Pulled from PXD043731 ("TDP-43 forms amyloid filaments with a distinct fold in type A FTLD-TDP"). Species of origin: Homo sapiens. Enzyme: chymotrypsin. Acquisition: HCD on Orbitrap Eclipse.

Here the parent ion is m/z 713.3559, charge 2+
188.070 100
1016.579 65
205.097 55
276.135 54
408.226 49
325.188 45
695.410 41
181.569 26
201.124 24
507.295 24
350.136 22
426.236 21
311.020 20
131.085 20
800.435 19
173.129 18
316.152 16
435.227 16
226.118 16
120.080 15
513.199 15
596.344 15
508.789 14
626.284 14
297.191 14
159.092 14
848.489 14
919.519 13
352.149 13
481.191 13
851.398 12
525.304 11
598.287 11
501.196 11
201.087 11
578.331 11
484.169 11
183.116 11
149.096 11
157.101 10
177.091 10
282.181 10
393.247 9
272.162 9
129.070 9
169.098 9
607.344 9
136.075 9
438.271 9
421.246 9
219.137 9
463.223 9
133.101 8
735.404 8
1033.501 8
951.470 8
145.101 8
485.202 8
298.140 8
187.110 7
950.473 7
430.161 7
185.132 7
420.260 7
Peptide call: ISDFYPGAVTVAW (0.99)
PTMs: none; Monoisotopic mass: 1424.6976 Da; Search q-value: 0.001
Explained peaks: F immonium (120.080), Y immonium (136.075), W immonium (159.092), a2 (173.129), b2-H2O (183.116), b2 (201.124), y1 (205.097), internal-PGA (226.118), internal-AVT (272.162), y2 (276.135), b3-H2O (298.140), b3 (316.152), internal-PGAV (325.188), internal-SDF (350.136), internal-PGAVT (426.236), a4 (435.227), b4 (463.223), internal-SDFY (513.199), internal-PGAVTV (525.304), a5 (598.287), b5 (626.284), y8 (800.435), b8 (851.398), b9 (950.473), b9 isotope (951.470), b10-H2O (1033.501)